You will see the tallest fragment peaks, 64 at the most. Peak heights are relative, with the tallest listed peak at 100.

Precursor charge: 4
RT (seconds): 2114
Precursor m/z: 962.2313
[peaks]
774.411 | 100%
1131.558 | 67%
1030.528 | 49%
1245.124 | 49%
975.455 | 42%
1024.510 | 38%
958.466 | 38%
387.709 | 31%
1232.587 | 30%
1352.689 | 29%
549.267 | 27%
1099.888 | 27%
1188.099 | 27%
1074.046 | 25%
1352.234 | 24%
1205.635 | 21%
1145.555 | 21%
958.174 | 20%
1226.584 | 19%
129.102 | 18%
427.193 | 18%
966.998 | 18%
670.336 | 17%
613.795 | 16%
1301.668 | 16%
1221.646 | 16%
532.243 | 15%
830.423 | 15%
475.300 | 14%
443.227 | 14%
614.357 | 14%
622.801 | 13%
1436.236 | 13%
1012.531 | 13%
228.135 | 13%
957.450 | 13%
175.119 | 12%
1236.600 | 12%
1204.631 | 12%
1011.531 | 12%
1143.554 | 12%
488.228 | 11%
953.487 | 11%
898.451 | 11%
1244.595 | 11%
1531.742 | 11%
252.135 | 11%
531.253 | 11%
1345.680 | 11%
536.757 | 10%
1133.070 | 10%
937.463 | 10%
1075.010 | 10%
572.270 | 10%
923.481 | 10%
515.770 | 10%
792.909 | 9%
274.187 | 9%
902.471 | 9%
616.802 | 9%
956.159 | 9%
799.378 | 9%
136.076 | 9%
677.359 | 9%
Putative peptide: LGTYNPNTNPATINLDVDSSVKWLSN[+0.9840]GAQPSDTAKR (99%)
Mods: deamidation on N26; Backbone bonds with an ion: 22 of 35; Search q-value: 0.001; Species: Cellulophaga lytica; Precursor neutral mass: 3844.896 Da
Marked peaks:
y1+ 175.12
y4+ 475.30
y6+ 677.36
y7+ 774.41
y7++ 387.71
y8+ 902.47
y10+ 1030.53
y10++ 515.77
y11+ 1145.56
y12+ 1232.59
y12++ 616.80
y13+ 1345.68
y14+ 1531.74
y15++ 830.42
y17++ 923.48
y18++ 967.00
y19++ 1024.51
y20++ 1074.05
y21++ 1131.56
y22++ 1188.10
y23++ 1245.12
y24++ 1301.67
y27++ 1436.24
y31+++ 1099.89
b5+ 549.27
b9+ 975.46
b11+ 1143.55
b12+ 1244.60
y8-NH3++ 443.23
y10-H2O+ 1012.53
y23-NH3++ 1236.60
b5-H2O+ 531.25
b5-NH3+ 532.24
b9-H2O+ 957.45
b12-H2O+ 1226.58
int. IN 228.14
int. NPNT 427.19
immonium Y 136.08

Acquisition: Species in the dataset: Cellulophaga lytica and Pseudosulfitobacter pseudonitzschiae. Sample conditions: material: cells from agar colonies; medium: RMAR agar (1.2% agar). Digestion was done with trypsin. Instrument: Orbitrap Exploris 480; fragmentation: HCD.